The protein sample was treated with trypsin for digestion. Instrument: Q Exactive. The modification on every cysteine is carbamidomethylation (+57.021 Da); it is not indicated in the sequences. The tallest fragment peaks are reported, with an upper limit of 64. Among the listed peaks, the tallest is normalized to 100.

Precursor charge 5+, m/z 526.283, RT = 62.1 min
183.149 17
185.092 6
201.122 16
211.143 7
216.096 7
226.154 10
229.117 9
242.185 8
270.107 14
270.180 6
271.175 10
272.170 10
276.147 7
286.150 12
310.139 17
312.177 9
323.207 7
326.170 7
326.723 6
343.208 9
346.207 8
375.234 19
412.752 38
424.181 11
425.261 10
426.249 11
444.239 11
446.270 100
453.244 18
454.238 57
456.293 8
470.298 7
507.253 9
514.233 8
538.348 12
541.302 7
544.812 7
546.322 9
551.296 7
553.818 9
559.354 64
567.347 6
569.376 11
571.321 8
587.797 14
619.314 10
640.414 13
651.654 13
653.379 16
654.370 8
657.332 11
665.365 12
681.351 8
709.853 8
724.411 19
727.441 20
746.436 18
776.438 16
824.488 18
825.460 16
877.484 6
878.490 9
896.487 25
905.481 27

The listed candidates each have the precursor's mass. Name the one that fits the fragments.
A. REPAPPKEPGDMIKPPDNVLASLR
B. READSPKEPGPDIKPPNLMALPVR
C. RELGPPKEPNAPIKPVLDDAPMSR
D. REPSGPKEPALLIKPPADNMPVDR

Option A: REPAPPKEPGDMIKPPDNVLASLR. Counting the matched b and y ions gives 15 for A, 1 for B, 1 for C and 2 for D.

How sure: confident
Explained peaks: y4 = 446.27; y5 = 559.35; b4 = 454.24; b8 = 905.48; y3 = 375.23; b8(2+) = 453.24; int PPD = 310.14; y12-NH3(2+) = 653.38; b7 = 776.44; int SL = 201.12; int PGD = 270.11; b11(2+) = 587.80; y6-H2O = 640.41; b2 = 286.15; int PPDN = 424.18; b18(3+) = 657.33; b8-H2O(2+) = 444.24; b17(3+) = 619.31; int PK = 226.15; y2-NH3 = 271.18; b13(2+) = 709.85; int IK = 242.19; int PGDMI = 514.23; int PPK = 323.21; y10(2+) = 541.30; b5 = 551.30; b5(2+) = 276.15; a8 = 877.48
Probable co-eluting peptide: LDPSALLAPR, charge 2, m/z 526.81; its peaks: b2 = 229.12; y2 = 272.17; b3 = 326.17; y3 = 343.21; y4 = 456.29; y5 = 569.38; y7 = 727.44; b9 = 878.49